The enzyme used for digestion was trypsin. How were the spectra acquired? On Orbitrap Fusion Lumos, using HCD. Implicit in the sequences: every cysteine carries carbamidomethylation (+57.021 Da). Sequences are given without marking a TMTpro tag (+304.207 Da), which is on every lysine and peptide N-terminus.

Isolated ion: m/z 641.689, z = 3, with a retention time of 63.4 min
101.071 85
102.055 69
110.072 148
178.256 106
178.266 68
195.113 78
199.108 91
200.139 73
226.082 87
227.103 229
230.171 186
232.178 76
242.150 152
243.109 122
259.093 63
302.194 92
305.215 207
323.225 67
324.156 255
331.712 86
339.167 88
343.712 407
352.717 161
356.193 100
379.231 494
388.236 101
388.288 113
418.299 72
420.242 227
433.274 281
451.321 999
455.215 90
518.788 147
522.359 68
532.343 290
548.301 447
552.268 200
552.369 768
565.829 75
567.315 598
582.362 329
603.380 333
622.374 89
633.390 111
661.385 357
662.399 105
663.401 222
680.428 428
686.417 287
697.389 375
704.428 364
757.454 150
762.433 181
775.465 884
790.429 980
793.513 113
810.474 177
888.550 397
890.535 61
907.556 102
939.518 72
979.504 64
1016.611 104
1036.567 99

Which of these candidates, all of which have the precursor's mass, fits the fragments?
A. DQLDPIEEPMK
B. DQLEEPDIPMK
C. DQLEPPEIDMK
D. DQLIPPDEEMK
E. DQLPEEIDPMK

Answer: C, DQLEPPEIDMK.

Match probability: 0.99
Fragment ions: 451.321 is y1 | 582.362 is y2 | 697.389 is y3 | 810.474 is y4 | 939.518 is y5 | 1036.567 is y6 | 518.788 is y6++ | 567.315 is y7++ | 420.242 is b1 | 548.301 is b2 | 661.385 is b3 | 790.429 is b4 | 633.390 is a3 | 762.433 is a4 | 324.156 is int. EPP | 455.215 is int. PEID | 552.268 is int. PPEID | 101.071 is immonium Q | 102.055 is immonium E | 305.215 is whole tag
Likely interfering peptide: QVATALQNLQTK (3+), giving 532.343 is b2 | 552.369 is y2 | 603.380 is b3 | 680.428 is y3 | 704.428 is b4 | 775.465 is b5 | 793.513 is y4 | 888.550 is b6 | 907.556 is y5 | 1016.611 is b7